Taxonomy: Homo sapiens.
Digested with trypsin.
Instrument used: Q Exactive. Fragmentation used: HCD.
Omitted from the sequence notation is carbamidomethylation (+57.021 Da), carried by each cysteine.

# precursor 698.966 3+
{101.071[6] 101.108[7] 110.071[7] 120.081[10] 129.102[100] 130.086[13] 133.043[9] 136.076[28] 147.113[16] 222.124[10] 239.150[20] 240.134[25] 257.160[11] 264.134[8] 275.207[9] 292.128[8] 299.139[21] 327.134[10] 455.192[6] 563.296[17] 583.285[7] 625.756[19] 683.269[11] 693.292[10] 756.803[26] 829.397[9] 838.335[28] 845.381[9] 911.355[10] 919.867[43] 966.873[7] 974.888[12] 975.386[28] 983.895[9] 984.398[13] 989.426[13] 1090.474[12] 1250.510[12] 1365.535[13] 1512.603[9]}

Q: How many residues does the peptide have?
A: The peptide has 15 residues.

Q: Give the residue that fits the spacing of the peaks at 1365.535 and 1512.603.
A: Observed difference: 147.068. Matching residue: phenylalanine (F). Residue mass: 147.068.

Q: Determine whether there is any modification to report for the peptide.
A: No modifications to list.

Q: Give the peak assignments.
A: 147.113 y1+ +K; 275.207 y2+ +K; 563.296 y4+ +CQ; 829.397 y6+ +EH; 989.426 y7+ +C; 1090.474 y8+ +T; 1250.510 y9+ +C; 625.756 y9++; 1365.535 y10+ +D; 683.269 y10++; 1512.603 y11+ +F; 756.803 y11++; 838.335 y12++ +Y; 919.867 y13++ +Y; 983.895 y14++ +Q; 257.160 b2+ +KQ; 583.285 b4+ +YY; 845.381 b6+ +FD; 974.888 b14++; 129.102 y1-H2O+; 130.086 y1-NH3+; 911.355 y13-NH3++; 975.386 y14-NH3++; 239.150 b2-H2O+; 240.134 b2-NH3+; 120.081 b2-H2O++; 101.108 a1+; 693.292 parent-NH3+++; 264.134 internal-QY-CO; 292.128 internal-QY; 299.139 internal-YY-CO; 327.134 internal-YY; 455.192 internal-QYY; 101.071 imm Q; 110.071 imm H; 133.043 imm C(cam); 136.076 imm Y; 984.398 y14++ isotope

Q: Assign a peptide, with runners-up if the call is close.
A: {"KQYYFDCTCEHCQKK": "99%"}

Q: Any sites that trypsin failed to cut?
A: missed=2; after K1 and K14.

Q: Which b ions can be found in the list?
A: b2, b4, b6 and b14.